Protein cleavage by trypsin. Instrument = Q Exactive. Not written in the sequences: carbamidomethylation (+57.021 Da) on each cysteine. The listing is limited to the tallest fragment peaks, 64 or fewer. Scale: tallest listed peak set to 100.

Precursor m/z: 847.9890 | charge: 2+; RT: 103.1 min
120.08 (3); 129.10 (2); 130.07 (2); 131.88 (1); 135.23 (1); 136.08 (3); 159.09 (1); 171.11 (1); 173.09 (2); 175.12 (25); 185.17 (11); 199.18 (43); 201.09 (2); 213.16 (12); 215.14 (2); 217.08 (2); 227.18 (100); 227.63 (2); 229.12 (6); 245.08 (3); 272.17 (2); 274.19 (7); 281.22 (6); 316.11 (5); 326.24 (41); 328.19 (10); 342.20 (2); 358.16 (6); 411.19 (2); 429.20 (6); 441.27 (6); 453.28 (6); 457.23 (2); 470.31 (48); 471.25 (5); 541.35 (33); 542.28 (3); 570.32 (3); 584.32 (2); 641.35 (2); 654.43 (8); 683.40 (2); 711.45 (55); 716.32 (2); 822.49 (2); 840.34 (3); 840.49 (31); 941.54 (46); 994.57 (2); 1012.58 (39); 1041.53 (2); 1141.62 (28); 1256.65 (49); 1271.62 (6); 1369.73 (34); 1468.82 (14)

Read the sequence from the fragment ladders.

For the precursor at m/z 847.9890 in charge state 2+, the neutral mass is 1693.963 Da.

y ladder, read from the C-terminal end, beginning with water plus a proton (19.018):
y1 175.12: +156.10 = R
y2 274.19: +99.07 = V
y4 470.31: +196.12 = tentatively P + V, order unknown
y5 541.35: +71.04 = A
y6 654.43: +113.08 = L/I
y7 711.45: +57.02 = G
y8 840.49: +129.04 = E
y9 941.54: +101.05 = T
y10 1012.58: +71.04 = A
y11 1141.62: +129.04 = E
y12 1256.65: +115.03 = D
y13 1369.73: +113.08 = L/I
y14 1468.82: +99.09 = V
From the final y ion to the full peptide (MH+): 226.15 = a mass that would fit L/I + L/I

b ladder, starting at 1.007 for a proton, read from the N-terminus:
b2 227.18: +226.17 = a mass that would fit L/I + L/I
b3 326.24: +99.06 = V
b ion 683.40: +357.16 = a gap that this step does not resolve

Together the steps give [226.17 Da]VLDEATEGLA[196.12 Da]VR, with each open stretch written as its mass. Leu and Ile weigh the same, so both are written L.

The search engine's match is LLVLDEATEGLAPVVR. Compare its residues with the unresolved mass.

226.17 = LL (calculated 226.168)
196.12 = PV (calculated 196.121)
Its calculated mass is 1693.961 Da, and the precursor gives 1693.963.

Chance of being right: 99%
Assigned peaks:
y1	175.12
y2	274.19
y4	470.31
y5	541.35
y6	654.43
y7	711.45
y8	840.49
y9	941.54
y10	1012.58
y11	1141.62
y12	1256.65
y13	1369.73
y14	1468.82
b2	227.18
b3	326.24
b6	683.40
y4-NH3	453.28
y8-H2O	822.49
y10-H2O	994.57
a2	199.18
GL internal	171.11
AT internal	173.09
LV-CO internal	185.17
EA internal	201.09
LV internal	213.16
DE-CO internal	217.08
LD internal	229.12
DE internal	245.08
DEA internal	316.11
VLD internal	328.19
LDE internal	358.16
LDEA internal	429.20
LVLD internal	441.27
VLDE internal	457.23